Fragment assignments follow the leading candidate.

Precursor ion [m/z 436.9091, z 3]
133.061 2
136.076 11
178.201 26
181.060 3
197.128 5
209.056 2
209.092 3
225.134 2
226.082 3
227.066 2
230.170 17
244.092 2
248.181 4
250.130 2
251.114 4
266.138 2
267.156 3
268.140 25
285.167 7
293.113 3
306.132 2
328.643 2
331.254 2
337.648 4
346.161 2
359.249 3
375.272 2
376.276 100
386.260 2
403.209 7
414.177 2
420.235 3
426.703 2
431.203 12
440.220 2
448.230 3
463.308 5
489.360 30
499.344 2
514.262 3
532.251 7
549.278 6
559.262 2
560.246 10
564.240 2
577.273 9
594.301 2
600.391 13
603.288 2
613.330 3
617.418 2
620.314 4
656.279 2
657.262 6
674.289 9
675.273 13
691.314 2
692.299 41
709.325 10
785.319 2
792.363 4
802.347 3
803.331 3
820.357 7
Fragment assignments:
376.28 y1 +K[TMT6plex]
489.36 y2 +L
617.42 y3 +Q
285.17 b2 +QR
448.23 b3 +Y
577.27 b4 +E
692.30 b5 +D
820.36 b6 +Q
359.25 y1-NH3
600.39 y3-NH3
267.16 b2-H2O
268.14 b2-NH3
431.20 b3-NH3
559.26 b4-H2O
560.25 b4-NH3
674.29 b5-H2O
675.27 b5-NH3
337.65 b5-H2O++
802.35 b6-H2O
803.33 b6-NH3
420.24 a3
549.28 a4
792.36 a6
244.09 internal-DQ
293.11 internal-YE
564.24 internal-RYED
136.08 Imm-Y
230.17 tag ion
Peptide matches:
1. QRYEDQLK[TMT6plex], probability 99%
Calculated mass: 1307.7037 Da
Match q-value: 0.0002
Protein: ATPase family AAA domain-containing protein 3A (Atad3a, Q925I1)
Protein positions: 138-145
Observed mass: 1307.705 Da
Residues the ladder does not order: Q1-R2

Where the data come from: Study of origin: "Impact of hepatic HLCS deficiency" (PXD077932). The sample material stems from Mus musculus. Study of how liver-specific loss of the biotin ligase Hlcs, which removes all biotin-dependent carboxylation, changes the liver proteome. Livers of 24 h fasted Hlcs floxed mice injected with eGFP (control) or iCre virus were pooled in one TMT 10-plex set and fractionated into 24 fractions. Sample details: run type: fraction series; material: liver; genotype: Hlcs floxed; time: 24 h fasted; tmt mix: eGFP-injected control and iCre-injected Hlcs liver knockout; fraction: 3. Enzyme used for proteolysis: trypsin. Instrument and fragmentation method: Orbitrap Fusion Lumos, HCD.